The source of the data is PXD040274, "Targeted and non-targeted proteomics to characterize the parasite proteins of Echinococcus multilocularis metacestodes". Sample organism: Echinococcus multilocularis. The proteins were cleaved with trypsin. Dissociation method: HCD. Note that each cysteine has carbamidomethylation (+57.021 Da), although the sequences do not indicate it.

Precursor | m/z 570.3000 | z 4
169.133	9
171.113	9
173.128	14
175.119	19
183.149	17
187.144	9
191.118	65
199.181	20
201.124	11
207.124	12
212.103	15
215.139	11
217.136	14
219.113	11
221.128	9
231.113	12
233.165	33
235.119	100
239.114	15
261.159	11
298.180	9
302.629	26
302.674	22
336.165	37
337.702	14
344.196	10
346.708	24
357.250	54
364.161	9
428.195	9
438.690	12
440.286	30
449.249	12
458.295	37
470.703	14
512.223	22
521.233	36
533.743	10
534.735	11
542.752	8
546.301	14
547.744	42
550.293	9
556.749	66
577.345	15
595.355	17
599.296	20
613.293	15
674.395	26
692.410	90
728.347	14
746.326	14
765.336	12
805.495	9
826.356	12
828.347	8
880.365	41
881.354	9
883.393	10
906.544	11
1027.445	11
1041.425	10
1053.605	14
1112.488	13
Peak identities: y3 +PIK (357.25); y4 +T (458.30); y5 +H (595.36); y5^2 (298.18); y6 +P (692.41); y6^2 (346.71); y7 +L (805.50); y8 +T (906.54); y9 +F (1053.61); b2 +AF (219.11); b6 (746.33); b7 +H (883.39); b8^2 +G (470.70); b9^2 +T (521.23); b10 +A (1112.49); b10^2 (556.75); b11^2 +I (613.29); y4-H2O (440.29); y5-H2O (577.35); y6-H2O (674.40); y6-H2O^2 (337.70); b9-H2O^2 (512.22); b10-H2O^2 (547.74); b13-H2O^2 (728.35); a2 (191.12); internal TL-CO (187.14); internal PH-CO (207.12); internal TL (215.14); internal IF-CO (233.17); internal PH (235.12); internal HT (239.11); internal IF (261.16); internal PHT (336.17); internal TLPH (449.25); internal PHTPI (546.30)
Peptide candidates:
* AFQHFDHGTAIFTLPHTPIK [0.99]
Formula: C108H156N28O27
Theoretical neutral mass: 2277.1695 Da
Explained intensity: 70%
Residues whose order the peaks leave open: A1-F2, Q3-D6, P18-K20